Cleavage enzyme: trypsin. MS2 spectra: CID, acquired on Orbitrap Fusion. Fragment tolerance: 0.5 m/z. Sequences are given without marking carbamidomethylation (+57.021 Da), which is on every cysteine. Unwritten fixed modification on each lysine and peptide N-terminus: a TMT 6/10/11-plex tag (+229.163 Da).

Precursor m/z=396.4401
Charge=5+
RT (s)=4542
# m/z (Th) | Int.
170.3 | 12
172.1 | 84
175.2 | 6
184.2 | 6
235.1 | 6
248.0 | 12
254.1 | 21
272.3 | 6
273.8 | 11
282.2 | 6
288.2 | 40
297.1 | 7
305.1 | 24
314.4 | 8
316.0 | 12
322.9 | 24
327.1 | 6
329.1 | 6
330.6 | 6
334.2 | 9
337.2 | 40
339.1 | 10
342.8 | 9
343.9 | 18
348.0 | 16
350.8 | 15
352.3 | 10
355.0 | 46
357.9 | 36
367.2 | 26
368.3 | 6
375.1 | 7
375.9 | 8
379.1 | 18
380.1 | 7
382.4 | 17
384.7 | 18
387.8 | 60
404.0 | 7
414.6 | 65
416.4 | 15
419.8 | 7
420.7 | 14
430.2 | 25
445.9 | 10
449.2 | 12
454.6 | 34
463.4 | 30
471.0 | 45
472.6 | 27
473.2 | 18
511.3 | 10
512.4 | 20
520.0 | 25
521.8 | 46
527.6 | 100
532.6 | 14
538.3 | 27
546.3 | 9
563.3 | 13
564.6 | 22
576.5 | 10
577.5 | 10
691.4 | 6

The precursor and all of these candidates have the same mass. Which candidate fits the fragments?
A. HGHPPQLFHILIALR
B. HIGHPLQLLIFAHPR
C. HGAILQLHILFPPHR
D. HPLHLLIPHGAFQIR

Candidate D. Matched b and y ions: 8 for A, 10 for B, 10 for C and 25 for D.

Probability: 99%
Marked peaks:
- 527.6: b7^2
- 414.6: y7^2 or b5^2
- 521.8: b12^3
- 471.0: b6^2
- 288.2: y2
- 357.9: b4^2
- 463.4: y8^2
- 367.2: b1
- 520.0: y9^2
- 416.4: y3
- 563.3: y4
- 339.1: a1
- 184.2: b1^2
- 175.2: y1
- 691.4: y6
- 282.2: y4^2
- 368.3: b1 M+1